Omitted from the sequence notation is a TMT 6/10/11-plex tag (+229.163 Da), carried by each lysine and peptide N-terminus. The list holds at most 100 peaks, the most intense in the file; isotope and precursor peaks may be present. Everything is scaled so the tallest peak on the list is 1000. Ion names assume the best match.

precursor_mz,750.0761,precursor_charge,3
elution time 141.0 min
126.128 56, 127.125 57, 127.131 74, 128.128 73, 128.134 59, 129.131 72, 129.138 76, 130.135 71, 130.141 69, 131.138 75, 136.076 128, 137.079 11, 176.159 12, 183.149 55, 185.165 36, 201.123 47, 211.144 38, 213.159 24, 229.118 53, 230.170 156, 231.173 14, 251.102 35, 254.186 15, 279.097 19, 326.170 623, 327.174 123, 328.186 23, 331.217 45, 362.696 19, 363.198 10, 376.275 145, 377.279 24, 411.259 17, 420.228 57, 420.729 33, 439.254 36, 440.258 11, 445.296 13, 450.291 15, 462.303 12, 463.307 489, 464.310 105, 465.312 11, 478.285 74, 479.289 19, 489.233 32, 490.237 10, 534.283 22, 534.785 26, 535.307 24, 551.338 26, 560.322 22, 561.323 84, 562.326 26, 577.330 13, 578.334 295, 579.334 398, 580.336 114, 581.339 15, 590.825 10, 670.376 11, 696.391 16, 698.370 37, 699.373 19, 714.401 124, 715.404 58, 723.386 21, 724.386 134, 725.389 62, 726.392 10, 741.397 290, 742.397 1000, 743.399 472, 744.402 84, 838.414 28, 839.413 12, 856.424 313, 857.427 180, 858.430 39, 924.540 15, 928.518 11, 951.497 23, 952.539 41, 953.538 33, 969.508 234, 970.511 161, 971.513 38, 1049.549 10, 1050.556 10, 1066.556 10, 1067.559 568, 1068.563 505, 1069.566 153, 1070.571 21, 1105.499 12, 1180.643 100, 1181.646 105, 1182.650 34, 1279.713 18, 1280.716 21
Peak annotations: y1 at 376.28, y2 at 463.31, y3 at 578.33, y4 at 741.40, y5 at 856.42, y6 at 969.51, b1 at 331.22, b2 at 478.29, b3 at 579.33, b4 at 742.40, b6 at 952.54, b7 at 1067.56, b8 at 1180.64, b9 at 1279.71, y2-H2O at 445.30, y3-H2O at 560.32, y4-H2O at 723.39, y5-H2O at 838.41, y6-H2O at 951.50, b3-H2O at 561.32, b4-H2O at 724.39, b7-H2O at 1049.55, a2 at 450.29, a3 at 551.34, a4 at 714.40, a6 at 924.54, int(PL-CO) at 183.15, int(LV-CO) at 185.17, int(LD-CO) at 201.12, int(PL) at 211.14, int(LV) at 213.16, int(LD) at 229.12, int(DY-CO) at 251.10, int(DY) at 279.10, int(PLD) at 326.17, int(DLV) at 328.19, int(PLDL) at 439.25, int(YPLD) at 489.23, immonium Y at 136.08, intact tag at 230.17, reporter at 126.13, reporter at 127.13, reporter at 127.13, reporter at 128.13, reporter at 128.13, reporter at 129.13, reporter at 129.14, reporter at 130.14, reporter at 130.14, reporter at 131.14, immonium Y+i at 137.08, intact tag+i at 231.17, int(PLD)+i at 327.17, y1+i at 377.28, int(PLDL)+i at 440.26, y2+i at 464.31, y2+2i at 465.31, b2+i at 479.29, int(YPLD)+i at 490.24, b3-H2O+i at 562.33, b3+i at 580.34, b3+2i at 581.34, a4+i at 715.40, b4-H2O+i at 725.39, b4-H2O+2i at 726.39, b4+i at 743.40, b4+2i at 744.40, y5-H2O+i at 839.41, y5+i at 857.43, y5+2i at 858.43, b6+i at 953.54, y6+i at 970.51, y6+2i at 971.51, b7-H2O+i at 1050.56, b7+i at 1068.56, b7+2i at 1069.57, b7+3i at 1070.57, b8+i at 1181.65, b8+2i at 1182.65, b9+i at 1280.72
Peptide call: TFTYPLDLVLDYDSK (confidence 99%)
Mods: only the fixed ones | Elemental formula: C100[13C]8H164N18[15N]2O31 | Precursor mass error: -0.7 ppm | Matched intensity: 96% | Bonds covered: 13 of 14 | Protein match: Trafficking protein particle complex subunit (Trs23, Q9VLI9) | Location: 31-45 | Precursor neutral mass: 2247.206 Da | Residues whose order the peaks leave open: P5-L6

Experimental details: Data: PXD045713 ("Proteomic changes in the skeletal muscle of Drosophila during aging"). Sample species: Drosophila melanogaster. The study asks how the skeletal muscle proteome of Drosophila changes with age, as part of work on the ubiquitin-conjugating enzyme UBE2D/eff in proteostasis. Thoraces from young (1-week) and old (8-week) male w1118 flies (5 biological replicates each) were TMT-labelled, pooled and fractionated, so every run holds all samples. Digest: trypsin. Instrument used: Orbitrap Fusion. Fragmentation used: HCD.